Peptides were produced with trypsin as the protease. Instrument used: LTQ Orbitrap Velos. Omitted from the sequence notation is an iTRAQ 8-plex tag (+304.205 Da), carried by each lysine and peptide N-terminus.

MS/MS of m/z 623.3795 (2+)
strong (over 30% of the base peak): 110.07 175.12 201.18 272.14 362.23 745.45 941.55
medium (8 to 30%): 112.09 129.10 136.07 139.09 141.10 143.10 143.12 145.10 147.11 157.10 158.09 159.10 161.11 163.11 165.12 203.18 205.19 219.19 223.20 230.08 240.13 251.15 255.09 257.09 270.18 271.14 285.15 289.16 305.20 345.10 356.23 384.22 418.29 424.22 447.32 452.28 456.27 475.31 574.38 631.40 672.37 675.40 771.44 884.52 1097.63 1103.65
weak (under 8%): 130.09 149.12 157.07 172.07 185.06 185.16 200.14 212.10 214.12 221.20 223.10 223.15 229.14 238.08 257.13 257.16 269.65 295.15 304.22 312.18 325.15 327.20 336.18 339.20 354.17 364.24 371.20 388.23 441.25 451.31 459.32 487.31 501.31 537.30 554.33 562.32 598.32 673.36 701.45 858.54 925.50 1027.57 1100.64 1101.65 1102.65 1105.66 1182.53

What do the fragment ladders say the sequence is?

The 2+ precursor at m/z 623.3795 corresponds to a neutral mass of 1244.744 Da.

From the C-terminus, the y series, with water plus one proton (19.018) as its origin:
y1 175.12: +156.10 = R
y2 289.16: +114.04 = N
y3 388.23: +99.07 = V
y4 501.31: +113.08 = L/I
y6 672.37: +171.06 = a gap that could be G + N
y7 771.44: +99.07 = V
y8 884.52: +113.08 = L/I
From the last y ion to the whole peptide (MH+): 361.23 = G with the terminal +304.21

b ions in order from the N-terminus, measured from a proton (1.007):
b1 362.23: +361.22 = G with the terminal +304.21
b2 475.31: +113.08 = L/I
b3 574.38: +99.07 = V
b4 631.40: +57.02 = G
b5 745.45: +114.05 = N
b6 858.54: +113.09 = L/I
What remains between the final b ion and the whole peptide (MH+, less water)? 369.20 = residues not identified by this step

Assigned peptide GIVGNIVNR, theoretical mass 1244.751 Da. These steps cannot tell L from I.

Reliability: confident
Assigned peaks:
mz,ion
112.09,imm. R-NH3
158.09,y1-NH3
175.12,y1
270.18,internal IVG
271.14,internal VGN
272.14,y2-NH3
285.15,internal GNI
289.16,y2
327.20,internal NIV
362.23,b1
371.20,y3-NH3
384.22,internal IVGN
388.23,y3
441.25,internal NIVN
447.32,a2
475.31,b2
501.31,y4
574.38,b3
598.32,y5-NH3
631.40,b4
672.37,y6
745.45,b5
771.44,y7
858.54,b6
884.52,y8